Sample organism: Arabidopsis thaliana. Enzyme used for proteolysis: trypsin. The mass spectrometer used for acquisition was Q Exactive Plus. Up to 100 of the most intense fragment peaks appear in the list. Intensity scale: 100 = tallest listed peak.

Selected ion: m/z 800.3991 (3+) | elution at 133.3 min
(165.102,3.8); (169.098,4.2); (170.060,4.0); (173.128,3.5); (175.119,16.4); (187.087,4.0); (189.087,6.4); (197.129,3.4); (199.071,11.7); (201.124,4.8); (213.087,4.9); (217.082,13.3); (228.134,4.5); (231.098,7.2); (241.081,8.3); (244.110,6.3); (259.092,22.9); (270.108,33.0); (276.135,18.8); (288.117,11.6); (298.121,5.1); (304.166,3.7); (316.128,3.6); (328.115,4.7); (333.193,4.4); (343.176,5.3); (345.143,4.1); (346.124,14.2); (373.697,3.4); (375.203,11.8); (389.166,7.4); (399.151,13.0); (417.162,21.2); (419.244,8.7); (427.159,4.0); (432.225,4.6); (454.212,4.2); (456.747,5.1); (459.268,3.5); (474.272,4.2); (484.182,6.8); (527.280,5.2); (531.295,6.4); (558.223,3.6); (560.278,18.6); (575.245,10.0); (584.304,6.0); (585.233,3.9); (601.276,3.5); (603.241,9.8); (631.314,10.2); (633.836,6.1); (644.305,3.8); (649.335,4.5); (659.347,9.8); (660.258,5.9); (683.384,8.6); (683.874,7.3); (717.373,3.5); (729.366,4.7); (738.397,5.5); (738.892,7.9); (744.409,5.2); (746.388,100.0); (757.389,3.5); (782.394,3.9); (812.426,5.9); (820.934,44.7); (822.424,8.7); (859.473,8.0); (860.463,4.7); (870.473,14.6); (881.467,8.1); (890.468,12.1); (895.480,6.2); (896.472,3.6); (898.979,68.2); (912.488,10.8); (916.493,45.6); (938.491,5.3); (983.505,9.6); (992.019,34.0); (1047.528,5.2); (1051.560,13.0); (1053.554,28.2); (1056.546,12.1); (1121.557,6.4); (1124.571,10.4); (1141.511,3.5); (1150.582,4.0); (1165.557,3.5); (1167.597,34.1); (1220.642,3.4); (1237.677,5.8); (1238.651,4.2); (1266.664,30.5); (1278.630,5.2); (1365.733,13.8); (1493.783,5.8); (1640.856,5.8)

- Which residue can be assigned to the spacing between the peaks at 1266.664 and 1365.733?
  The peaks are 99.069 apart, matching valine (V) with residue mass 99.068.

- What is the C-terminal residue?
  That is arginine (R).

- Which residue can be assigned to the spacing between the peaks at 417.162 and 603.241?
  The gap equals 186.079 and corresponds to tryptophan (W), which has a residue mass of 186.079.

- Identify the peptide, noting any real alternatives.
  ASEEWGVFQVVNHGIPTELMR (99%)

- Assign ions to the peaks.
  y1: 175.12
int SE-CO: 189.09
int SE-H2O: 199.07
int TE-H2O: 213.09
int SE: 217.08
int QV: 228.13
int TE: 231.10
int EE-H2O: 241.08
int WG: 244.11
int EE: 259.09
b3-H2O: 270.11
int FQ: 276.14
b3: 288.12
int EW-H2O: 298.12
int GVF: 304.17
int EW: 316.13
int SEE-H2O: 328.12
int WGV: 343.18
int SEE: 346.12
y6++: 373.70
int VFQ: 375.20
a4: 389.17
b4-H2O: 399.15
b4: 417.16
y3: 419.24
int GVFQ: 432.23
int VFQV: 474.27
y9++: 527.28
a5: 575.25
y10++: 584.30
b5-H2O: 585.23
b5: 603.24
y11++: 633.84
y5: 649.34
b6: 660.26
y6-NH3: 729.37
y13-H2O++: 738.40
y13-NH3++: 738.89
y6: 746.39
y14-NH3++: 812.43
y14++: 820.93
y7: 859.47
y15++: 870.47
y16-NH3++: 890.47
y16++: 898.98
y8: 916.49
y17-NH3++: 983.51
y17++: 992.02
b19++: 1047.53
y9: 1053.55
y18++: 1056.55
y10: 1167.60
y11: 1266.66
y12: 1365.73
y13: 1493.78
y14: 1640.86

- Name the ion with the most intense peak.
  The annotation at m/z 746.388 is y6, which stands for the last 6 residues (PTELMR), charge 1+.

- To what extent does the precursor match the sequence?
  Using the theoretical m/z of 800.3986, one obtains an error of +0.6 ppm.

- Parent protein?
  Probable flavonol synthase 5 (FLS5, Q9FFQ4), residues 53 to 73; it is shared, with other genes numbering 1.

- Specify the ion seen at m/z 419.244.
  mz=419.244; ion=y3; description=the last 3 residues (LMR), charge 1+